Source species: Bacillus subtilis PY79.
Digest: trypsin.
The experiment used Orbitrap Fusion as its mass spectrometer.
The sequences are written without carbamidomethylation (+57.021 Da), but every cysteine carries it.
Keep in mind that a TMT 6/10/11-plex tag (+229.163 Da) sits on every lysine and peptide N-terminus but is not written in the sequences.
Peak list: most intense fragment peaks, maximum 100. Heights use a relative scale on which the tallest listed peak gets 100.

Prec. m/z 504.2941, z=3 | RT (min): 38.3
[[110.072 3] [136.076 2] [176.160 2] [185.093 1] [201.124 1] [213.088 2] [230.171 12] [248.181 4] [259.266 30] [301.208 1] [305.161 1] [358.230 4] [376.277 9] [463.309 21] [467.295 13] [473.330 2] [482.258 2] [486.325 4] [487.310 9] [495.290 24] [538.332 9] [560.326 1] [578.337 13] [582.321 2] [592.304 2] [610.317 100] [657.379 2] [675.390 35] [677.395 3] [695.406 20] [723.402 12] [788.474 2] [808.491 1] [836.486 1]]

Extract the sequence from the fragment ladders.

The neutral mass of the precursor (m/z 504.2941, 3+) is 1509.860 Da.

y ladder as read from the C-terminus, with water plus a proton (19.018) as the base:
y1 376.277: +357.259 = K(+229.16)
y2 463.309: +87.032 = S
y3 578.337: +115.028 = D
y4 675.390: +97.053 = P
y5 788.474: +113.084 = L/I
Gap between the last y ion and the whole peptide (MH+): 722.39 = a stretch of undetermined residues

In the b series, reading runs from the N-terminus and begins at a proton (1.007):
b1 301.208: +300.201 = A with the terminal +229.16
b2 358.230: +57.022 = G
b3 495.290: +137.060 = H
b4 610.317: +115.027 = D
b5 723.402: +113.085 = L/I
b6 836.486: +113.084 = L/I

Peptide matched to the spectrum: AGHDIIPDSK, computed mass 1509.856 Da. Caveat: nothing in these steps tells L from I.

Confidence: 0.99
Fragment matches: H immonium = 110.072, PD-CO internal = 185.093, PD internal = 213.088, tag ion = 230.171, b1 = 301.208, b2 = 358.230, y1 = 376.277, y2 = 463.309, a3 = 467.295, b3 = 495.290, y3-H2O = 560.326, y3 = 578.337, a4 = 582.321, b4-H2O = 592.304, b4 = 610.317, y4-H2O = 657.379, y4 = 675.390, a5 = 695.406, b5 = 723.402, y5 = 788.474, a6 = 808.491, b6 = 836.486